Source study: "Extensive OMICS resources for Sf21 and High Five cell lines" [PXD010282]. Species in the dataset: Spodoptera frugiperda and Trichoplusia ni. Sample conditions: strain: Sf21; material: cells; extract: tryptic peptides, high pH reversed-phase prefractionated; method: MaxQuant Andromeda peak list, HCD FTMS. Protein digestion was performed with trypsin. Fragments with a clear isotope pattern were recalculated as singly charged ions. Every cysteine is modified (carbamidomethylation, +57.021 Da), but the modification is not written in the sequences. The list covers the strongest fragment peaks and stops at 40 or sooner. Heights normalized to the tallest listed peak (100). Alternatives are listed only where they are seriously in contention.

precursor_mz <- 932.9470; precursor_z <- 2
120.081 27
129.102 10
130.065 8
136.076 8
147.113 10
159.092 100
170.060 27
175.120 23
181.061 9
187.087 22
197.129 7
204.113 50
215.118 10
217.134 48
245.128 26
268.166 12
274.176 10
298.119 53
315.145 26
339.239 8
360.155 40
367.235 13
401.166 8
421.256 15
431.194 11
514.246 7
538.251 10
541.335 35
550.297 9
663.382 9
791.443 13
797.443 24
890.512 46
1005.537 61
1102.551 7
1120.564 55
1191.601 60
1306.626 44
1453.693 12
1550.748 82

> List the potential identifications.
WQPFDAN[Deamidated]DVQLEFVR [99%]

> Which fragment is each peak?
159.09 = immonium W, 1550.75 = y(13), 1005.54 = y(8), 1191.60 = y(10), 1120.56 = y(9), 298.12 = b(2)-NH3, 217.13 = int(PF-CO), 890.51 = y(7), 1306.63 = y(11), 360.16 = int(PFD), 120.08 = immonium F, 315.15 = b(2), 245.13 = int(PF), 175.12 = y(1), 421.26 = y(3), 791.44 = y(6), 1453.69 = y(12), 431.19 = int(PFDA), 663.38 = y(5), 550.30 = y(4), 401.17 = int(AN[Deamidated]DV), 1102.55 = y(9)-H2O

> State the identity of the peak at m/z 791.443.
m/z 791.443 corresponds to y(6), i.e. the last 6 residues (QLEFVR), charge 1+.

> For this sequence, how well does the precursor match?
Expected m/z 932.9469; deviation +0.2 ppm.

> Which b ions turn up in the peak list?
b2.